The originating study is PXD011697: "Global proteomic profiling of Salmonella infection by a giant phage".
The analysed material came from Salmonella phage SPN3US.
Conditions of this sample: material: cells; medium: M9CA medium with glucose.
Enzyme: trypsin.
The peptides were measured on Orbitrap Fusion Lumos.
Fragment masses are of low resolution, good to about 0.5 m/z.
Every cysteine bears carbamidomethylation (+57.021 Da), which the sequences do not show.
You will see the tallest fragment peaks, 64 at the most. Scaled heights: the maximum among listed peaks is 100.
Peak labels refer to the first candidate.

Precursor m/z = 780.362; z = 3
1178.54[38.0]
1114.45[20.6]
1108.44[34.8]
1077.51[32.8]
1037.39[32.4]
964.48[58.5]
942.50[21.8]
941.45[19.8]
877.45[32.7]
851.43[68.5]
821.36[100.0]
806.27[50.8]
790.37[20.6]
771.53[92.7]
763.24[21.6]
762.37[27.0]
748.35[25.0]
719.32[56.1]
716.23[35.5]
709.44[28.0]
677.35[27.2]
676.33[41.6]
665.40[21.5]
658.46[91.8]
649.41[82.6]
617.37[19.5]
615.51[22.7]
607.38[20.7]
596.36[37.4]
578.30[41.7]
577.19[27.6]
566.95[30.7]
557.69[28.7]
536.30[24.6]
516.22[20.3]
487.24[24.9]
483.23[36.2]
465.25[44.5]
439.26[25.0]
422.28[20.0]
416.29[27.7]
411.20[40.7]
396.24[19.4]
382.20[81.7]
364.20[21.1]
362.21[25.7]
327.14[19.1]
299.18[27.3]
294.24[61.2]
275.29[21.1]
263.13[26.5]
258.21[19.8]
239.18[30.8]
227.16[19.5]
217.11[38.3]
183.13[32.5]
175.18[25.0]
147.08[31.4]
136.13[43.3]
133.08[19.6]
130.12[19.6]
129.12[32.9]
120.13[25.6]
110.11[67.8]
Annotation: 147.08 [y1], 719.32 [y7], 806.27 [y8], 877.45 [y9], 439.26 [y9^2], 1037.39 [y10], 1108.44 [y11], 577.19 [b5], 821.36 [b7], 516.22 [b9^2], 129.12 [y1-H2O], 1114.45 [b10-H2O], 607.38 [b11-H2O^2], 362.21 [y4 or b3], 136.13 [immonium Y]
Ranked matches: {"YPTQSPM(ox)PLTVACASPEMASGK": "strong, 90%"}
Formula: C99H159N25O34S3
Theoretical neutral mass: 2338.0643 Da
Matched intensity: 24%
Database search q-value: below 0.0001
Precursor neutral mass: 2338.064 Da